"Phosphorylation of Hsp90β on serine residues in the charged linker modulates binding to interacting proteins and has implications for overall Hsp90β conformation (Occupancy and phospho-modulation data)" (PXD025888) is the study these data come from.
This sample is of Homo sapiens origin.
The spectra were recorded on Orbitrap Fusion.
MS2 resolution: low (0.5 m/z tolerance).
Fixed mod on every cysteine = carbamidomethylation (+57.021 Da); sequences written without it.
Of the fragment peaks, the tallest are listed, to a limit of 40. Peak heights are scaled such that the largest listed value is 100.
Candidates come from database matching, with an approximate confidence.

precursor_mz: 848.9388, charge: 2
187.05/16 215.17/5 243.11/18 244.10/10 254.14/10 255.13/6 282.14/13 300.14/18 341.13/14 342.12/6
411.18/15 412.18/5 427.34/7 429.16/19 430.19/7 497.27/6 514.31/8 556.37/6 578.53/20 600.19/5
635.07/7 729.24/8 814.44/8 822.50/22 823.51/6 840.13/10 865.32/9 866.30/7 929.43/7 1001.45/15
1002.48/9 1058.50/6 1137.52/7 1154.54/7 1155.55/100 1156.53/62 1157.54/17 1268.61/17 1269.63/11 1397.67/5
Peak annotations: {"y3": 427.34, "y4": 556.37, "y6": 814.44, "y7": 929.43, "y8": 1058.50, "y9": 1155.55, "y9++": 578.53, "y10": 1268.61, "y10++": 635.07, "y11": 1397.67, "b2": 187.05, "b3": 300.14, "b4": 429.16, "y9-H2O": 1137.52, "b3-H2O": 282.14, "b4-H2O": 411.18, "b8-H2O": 865.32, "a5": 514.31, "precursor-H2O++": 840.13, "b4 isotope": 430.19, "y9 isotope": 1156.53, "y10 isotope": 1269.63}
Suggested sequence: EGLELPEDEEEK(+8.01)K(+8.01)K(+8.01)
P(correct): 99%
Alternative assignments: nothing close
Modifications: a heavy SILAC label on K12, a heavy SILAC label on K13 and a heavy SILAC label on K14
Calculated monoisotopic mass: 1695.8629 Da
Error: +0.1 ppm
Intensity explained: 68%
Backbone bonds with an ion: 9 of 13
Observed mass: 1695.863 Da
Residues whose order the peaks leave open: E1-G2